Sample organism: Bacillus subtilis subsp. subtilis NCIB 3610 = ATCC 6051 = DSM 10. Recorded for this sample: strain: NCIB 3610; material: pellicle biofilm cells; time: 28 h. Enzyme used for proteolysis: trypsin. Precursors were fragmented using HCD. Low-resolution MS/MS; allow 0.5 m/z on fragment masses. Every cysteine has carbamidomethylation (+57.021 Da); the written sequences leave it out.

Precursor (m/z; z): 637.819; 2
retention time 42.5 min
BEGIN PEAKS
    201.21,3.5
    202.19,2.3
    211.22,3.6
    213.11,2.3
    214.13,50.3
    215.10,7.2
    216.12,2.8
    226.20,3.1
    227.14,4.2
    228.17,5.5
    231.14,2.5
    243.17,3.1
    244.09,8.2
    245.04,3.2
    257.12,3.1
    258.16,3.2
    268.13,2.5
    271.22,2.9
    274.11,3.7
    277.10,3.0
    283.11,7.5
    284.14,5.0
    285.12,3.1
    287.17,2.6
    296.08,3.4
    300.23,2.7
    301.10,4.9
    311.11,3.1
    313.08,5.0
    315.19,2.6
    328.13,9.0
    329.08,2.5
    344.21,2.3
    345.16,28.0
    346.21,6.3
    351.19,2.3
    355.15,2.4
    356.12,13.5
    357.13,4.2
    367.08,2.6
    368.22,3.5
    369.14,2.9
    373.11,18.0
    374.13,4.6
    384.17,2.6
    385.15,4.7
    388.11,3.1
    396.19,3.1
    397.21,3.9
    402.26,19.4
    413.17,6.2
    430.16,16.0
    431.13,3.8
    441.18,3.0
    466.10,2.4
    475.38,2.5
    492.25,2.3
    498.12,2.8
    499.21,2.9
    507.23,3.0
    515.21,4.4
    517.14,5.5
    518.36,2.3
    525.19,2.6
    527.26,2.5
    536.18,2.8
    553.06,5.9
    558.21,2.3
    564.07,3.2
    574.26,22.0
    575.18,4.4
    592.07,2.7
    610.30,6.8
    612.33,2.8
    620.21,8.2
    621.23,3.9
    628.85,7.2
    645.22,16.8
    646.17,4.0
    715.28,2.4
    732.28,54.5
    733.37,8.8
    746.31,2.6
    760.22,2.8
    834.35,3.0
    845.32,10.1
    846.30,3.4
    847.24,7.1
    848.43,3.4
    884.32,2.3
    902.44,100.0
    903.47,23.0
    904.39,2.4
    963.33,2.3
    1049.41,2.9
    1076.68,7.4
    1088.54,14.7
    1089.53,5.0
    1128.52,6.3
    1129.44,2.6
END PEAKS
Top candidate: WWGISAGDQVR, probability 0.99
Elemental formula: C58H83N17O16 | Theoretical neutral mass: 1273.6204 Da | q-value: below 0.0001 | Protein: Probable hydrolase YhcX (yhcX, P54608) | Species: Bacillus subtilis | Residues whose order the peaks leave open: G7-D8, V10-R11
Matched peaks: {"274.11": "y2", "402.26": "y3", "574.26": "y5", "645.22": "y6", "732.28": "y7", "845.32": "y8", "902.44": "y9", "1088.54": "y10", "373.11": "b2", "430.16": "b3", "257.12": "y2-NH3", "384.17": "y3-H2O", "385.15": "y3-NH3", "499.21": "y4-H2O", "715.28": "y7-NH3", "355.15": "b2-H2O", "356.12": "b2-NH3", "525.19": "b4-H2O", "612.33": "b5-H2O", "345.16": "a2", "515.21": "a4", "357.13": "b2-NH3 isotope", "374.13": "b2 isotope", "431.13": "b3 isotope", "575.18": "y5 isotope", "646.17": "y6 isotope", "733.37": "y7 isotope", "846.30": "y8 isotope", "903.47": "y9 isotope", "1089.53": "y10 isotope"}